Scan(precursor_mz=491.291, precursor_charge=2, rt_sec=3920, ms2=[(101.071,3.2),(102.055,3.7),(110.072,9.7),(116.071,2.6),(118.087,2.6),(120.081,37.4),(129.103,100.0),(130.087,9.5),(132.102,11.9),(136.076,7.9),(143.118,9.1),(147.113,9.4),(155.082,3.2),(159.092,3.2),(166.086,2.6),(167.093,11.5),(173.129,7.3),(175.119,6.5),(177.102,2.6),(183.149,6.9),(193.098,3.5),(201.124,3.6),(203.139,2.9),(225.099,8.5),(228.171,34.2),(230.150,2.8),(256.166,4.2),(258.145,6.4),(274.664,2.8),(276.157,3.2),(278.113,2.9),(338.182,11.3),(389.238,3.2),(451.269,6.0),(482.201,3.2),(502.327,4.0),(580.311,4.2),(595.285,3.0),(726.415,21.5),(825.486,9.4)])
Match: [Carbamidomethyl]-VVSHLIEK
Confidence: 90%
Modified residues: carbamidomethylation on the N-terminus | Chemical formula: C44H76N12O13 | Calculated monoisotopic mass: 980.5655 Da | Bond coverage: 6 of 7 | Protein: Plakophilin-3 (PKP3, Q9Y446) | Position in protein: 696-703
Peak assignments: E immonium 102.055 | H immonium 110.072 | a_1 129.103 | y_1-NH3 130.087 | y_1 147.113 | SH internal 225.099 | a_2 228.171 | b_2 256.166 | y_2-H2O 258.145 | y_2 276.157 | SHL internal 338.182 | y_3 389.238 | SHLI internal 451.269 | y_4 502.327 | y_6 726.415 | y_7 825.486

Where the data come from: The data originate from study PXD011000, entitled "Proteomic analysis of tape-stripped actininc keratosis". In terms of species, the sample is from Homo sapiens. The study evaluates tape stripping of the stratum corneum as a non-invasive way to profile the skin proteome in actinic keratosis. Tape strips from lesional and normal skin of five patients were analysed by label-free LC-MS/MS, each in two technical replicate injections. Sample conditions: material: skin stratum corneum (tape strip); clinical group: actinic keratosis lesion. Digestion: trypsin. Mass spectrometer: Q Exactive. Fragmentation method: HCD.